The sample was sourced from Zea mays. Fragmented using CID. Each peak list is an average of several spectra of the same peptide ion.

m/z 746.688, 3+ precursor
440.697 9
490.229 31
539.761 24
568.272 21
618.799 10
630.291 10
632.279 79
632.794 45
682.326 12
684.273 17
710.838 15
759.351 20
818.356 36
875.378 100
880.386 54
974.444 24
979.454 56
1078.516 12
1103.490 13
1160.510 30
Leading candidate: SVGHGDMPVVVGEVGWPTDGDK
Confidence in the match: 90%
PTMs: none
Elemental formula: C97H148N26O33S
Explained intensity: 95%
Residues whose order the peaks leave open: S1-M7, P8-V9, P17-K22
Assigned peaks: 875.378 -> y8+ | 632.279 -> y6+ | 979.454 -> b10+ | 880.386 -> b9+ | 632.794 -> b13++ | 818.356 -> y7+ | 490.229 -> b10++ | 1160.510 -> y11+ | 974.444 -> y9+ | 539.761 -> b11++ | 568.272 -> b12++ | 684.273 -> b7+ | 710.838 -> b15++ | 1103.490 -> y10+ | 1078.516 -> b11+ | 682.326 -> b14++ | 630.291 -> y12++ | 440.697 -> b9++